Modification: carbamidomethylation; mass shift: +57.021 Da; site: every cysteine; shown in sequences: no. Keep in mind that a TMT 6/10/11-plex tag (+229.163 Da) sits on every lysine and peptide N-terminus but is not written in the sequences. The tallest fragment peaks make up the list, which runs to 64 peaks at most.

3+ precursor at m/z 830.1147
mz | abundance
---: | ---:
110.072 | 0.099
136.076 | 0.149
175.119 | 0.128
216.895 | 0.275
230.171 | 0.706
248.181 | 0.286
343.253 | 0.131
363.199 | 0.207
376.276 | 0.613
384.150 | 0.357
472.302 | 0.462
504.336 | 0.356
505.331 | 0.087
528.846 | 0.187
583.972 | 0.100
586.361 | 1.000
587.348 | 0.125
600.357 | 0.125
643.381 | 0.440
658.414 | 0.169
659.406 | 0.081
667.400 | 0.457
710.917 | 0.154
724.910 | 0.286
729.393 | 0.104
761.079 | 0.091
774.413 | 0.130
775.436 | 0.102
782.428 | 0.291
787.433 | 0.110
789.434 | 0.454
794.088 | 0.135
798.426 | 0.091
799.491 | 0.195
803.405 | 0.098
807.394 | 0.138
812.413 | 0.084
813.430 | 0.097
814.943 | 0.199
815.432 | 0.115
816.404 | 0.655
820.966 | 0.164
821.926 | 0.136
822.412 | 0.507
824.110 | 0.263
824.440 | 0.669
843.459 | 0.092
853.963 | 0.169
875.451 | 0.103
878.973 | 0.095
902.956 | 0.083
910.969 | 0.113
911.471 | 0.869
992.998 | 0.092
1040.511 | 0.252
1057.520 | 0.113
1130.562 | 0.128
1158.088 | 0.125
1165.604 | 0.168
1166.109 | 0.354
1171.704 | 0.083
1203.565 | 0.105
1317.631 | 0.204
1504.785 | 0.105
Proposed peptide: IKNEIDNYEEDYQK (99%)
Chemical formula: C102[13C]12H177N22[15N]3O36
Calculated mass: 2487.3102 Da
Precursor mass error: +4.9 ppm
Matched intensity: 55%
Protein: Spectrin beta chain (Sptbn1, A6JQC5)
Residues: 1107-1120
Organism: Rattus norvegicus
Observed mass: 2487.322 Da
Peak labels: 136.08 -> Imm-Y, 230.17 -> tag ion, 343.25 -> b1, 376.28 -> y1, 472.30 -> b4++, 504.34 -> y2, 528.85 -> b5++, 586.36 -> b6++, 643.38 -> b7++, 667.40 -> y3, 724.91 -> b8++, 782.43 -> y4, 789.43 -> b9++, 824.11 -> p-H2O+++, 824.44 -> p-NH3+++, 853.96 -> b10++, 902.96 -> b11-NH3++, 911.47 -> y5, 993.00 -> b12++, 1040.51 -> y6, 1171.70 -> b6, 1203.57 -> y7, 1317.63 -> y8

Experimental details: Sample origin: Rattus norvegicus. Sample details: material: adenohypophysis; multiplexed conditions: negative control and GnRH (gonadorelin) treated. Enzymatic digestion was performed using trypsin. Data were collected with HCD fragmentation on Q Exactive HF.